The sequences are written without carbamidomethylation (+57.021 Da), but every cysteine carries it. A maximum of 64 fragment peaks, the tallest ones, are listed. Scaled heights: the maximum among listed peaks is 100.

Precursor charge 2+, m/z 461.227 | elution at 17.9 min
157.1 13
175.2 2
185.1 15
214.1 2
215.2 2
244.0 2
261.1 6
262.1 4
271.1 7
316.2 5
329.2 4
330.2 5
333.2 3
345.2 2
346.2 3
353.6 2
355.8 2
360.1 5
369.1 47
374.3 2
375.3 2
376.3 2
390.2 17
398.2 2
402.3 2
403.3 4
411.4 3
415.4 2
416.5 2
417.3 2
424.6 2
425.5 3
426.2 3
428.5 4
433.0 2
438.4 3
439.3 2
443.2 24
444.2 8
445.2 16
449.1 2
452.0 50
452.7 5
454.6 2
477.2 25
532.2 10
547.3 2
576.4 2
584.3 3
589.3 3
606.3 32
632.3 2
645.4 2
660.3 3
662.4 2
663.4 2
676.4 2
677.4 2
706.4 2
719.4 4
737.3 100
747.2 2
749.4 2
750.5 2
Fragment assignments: 262.1 is y2 +SR, 333.2 is y3 +A, 390.2 is y4 +G, 477.2 is y5 +S, 606.3 is y6 +E, 737.3 is y7 +M, 369.1 is y7++, 185.1 is b2 +AI, 445.2 is b4 +ME, 532.2 is b5 +S, 660.3 is b7 +GA, 157.1 is a2 or y1-H2O, 452.0 is precursor-H2O++
Peptide call: AIMESGASR (prob. 99%)
Theoretical neutral mass: 920.4386 Da
Bonds covered: 6 of 8
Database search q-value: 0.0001
Protein match: Para-nitrobenzyl esterase (pnbA, P37967)
Residues: 211-219
Taxon: Bacillus subtilis
Measured neutral mass: 920.439 Da
Order not shown by the fragments: A1-I2, S8-R9

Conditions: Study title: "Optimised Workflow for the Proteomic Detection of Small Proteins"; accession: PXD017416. The origin of the sample is Bacillus subtilis subsp. subtilis str. 168. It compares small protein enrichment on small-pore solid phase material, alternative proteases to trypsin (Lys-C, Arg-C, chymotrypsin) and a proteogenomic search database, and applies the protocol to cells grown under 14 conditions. Proteins were digested with trypsin. The experiment used CID for fragmentation. Fragment m/z values are accurate only to about 0.5.